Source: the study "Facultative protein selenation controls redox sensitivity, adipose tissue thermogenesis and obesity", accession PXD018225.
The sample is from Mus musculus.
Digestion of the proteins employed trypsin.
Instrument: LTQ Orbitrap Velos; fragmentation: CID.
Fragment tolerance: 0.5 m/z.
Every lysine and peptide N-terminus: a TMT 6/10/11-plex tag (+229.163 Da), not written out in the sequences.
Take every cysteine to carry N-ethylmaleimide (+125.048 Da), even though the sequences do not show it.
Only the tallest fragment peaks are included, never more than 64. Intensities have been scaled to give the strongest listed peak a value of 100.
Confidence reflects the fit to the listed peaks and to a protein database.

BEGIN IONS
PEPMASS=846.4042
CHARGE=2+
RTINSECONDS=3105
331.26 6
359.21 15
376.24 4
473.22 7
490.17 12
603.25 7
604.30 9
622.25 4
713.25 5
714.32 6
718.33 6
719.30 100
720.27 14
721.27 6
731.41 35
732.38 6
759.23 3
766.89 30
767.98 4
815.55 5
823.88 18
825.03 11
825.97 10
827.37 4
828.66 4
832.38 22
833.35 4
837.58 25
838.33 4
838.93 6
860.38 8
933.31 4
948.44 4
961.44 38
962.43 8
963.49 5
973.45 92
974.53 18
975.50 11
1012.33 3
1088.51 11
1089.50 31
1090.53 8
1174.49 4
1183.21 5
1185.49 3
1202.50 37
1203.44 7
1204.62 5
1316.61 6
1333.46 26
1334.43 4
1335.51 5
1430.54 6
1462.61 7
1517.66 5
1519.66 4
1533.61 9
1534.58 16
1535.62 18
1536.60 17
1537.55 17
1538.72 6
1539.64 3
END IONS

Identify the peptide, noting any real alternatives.
#1 EMNDIEQICSR, probability 0.99

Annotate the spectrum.
719.30: b4
973.45: y7
961.44: b6
1202.50: y9
731.41: y5
1089.50: b7
1333.46: y10
837.58: parent-H2O^2
832.38: b5
974.53: y7 iso1
359.21: b1
720.27: b4 iso1
490.17: y3 or b2
1088.51: y8
604.30: b3
962.43: b6 iso1
1090.53: b7 iso1
860.38: y6
603.25: y4
1203.44: y9 iso1
732.38: y5 iso1
331.26: a1
1430.54: b9
714.32: y5-NH3
1316.61: y10-NH3
1517.66: b10
713.25: y5-H2O
1334.43: y10 iso1
833.35: b5 iso1